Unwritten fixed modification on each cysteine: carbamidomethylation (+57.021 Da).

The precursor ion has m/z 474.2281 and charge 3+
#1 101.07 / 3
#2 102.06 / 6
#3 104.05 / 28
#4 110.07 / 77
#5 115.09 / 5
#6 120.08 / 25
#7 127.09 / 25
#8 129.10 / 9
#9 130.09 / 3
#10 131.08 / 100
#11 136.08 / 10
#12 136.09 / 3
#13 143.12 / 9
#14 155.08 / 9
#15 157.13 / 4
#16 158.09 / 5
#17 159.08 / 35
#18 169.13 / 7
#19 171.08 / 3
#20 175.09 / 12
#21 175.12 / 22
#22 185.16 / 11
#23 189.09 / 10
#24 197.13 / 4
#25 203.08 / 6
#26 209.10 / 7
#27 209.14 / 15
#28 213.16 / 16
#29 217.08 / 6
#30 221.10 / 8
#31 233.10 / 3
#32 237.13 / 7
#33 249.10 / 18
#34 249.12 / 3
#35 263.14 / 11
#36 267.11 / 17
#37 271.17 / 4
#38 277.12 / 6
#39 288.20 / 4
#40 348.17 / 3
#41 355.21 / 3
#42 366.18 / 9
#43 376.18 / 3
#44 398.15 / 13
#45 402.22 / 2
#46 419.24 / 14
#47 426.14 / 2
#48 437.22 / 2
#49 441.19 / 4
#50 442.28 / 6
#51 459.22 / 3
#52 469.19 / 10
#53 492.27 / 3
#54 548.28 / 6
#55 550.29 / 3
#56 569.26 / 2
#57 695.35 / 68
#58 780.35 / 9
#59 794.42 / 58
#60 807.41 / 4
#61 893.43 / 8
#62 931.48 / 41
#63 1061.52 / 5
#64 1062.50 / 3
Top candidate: SAAMEHVFEMIR (prob. 0.99)
Elemental formula: C61H97N17O18S2
Monoisotopic mass: 1419.6639 Da
Precursor error: -1.0 ppm
Share of listed intensity explained: 73%
Cleavages seen: 8 of 11
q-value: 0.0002
Peak identities: 102.06 -> imm E, 104.05 -> imm M, 110.07 -> imm H, 120.08 -> imm F, 131.08 -> a2, 158.09 -> y1-NH3, 159.08 -> b2, 175.09 -> int AM-CO, 175.12 -> y1, 203.08 -> int AM, 209.14 -> int HV-CO, 237.13 -> int HV, 249.10 -> int EH-H2O, 249.12 -> int FE-CO, 267.11 -> int EH, 271.17 -> y2-NH3, 277.12 -> int FE, 288.20 -> y2, 348.17 -> int EHV-H2O, 366.18 -> int EHV, 376.18 -> int VFE, 398.15 -> int MEH, 402.22 -> y3-NH3, 419.24 -> y3, 469.19 -> int AMEH, 548.28 -> y4, 695.35 -> y5, 794.42 -> y6, 931.48 -> y7
Looks chimeric with: AVEHLDDLPGALSELSDLHAHK (5+, m/z 474.24): 355.21 -> y3, 437.22 -> b4, 492.27 -> y4, 780.35 -> b7, 807.41 -> y7, 893.43 -> b8

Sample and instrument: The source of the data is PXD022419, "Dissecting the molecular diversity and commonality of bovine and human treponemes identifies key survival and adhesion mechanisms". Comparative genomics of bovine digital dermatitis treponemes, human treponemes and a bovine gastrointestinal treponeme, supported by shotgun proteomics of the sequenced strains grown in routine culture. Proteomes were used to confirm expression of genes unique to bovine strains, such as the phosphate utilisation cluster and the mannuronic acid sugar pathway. Experimental condition: material: cell pellet. The enzyme used for digestion was trypsin. The instrument in this experiment was Q Exactive.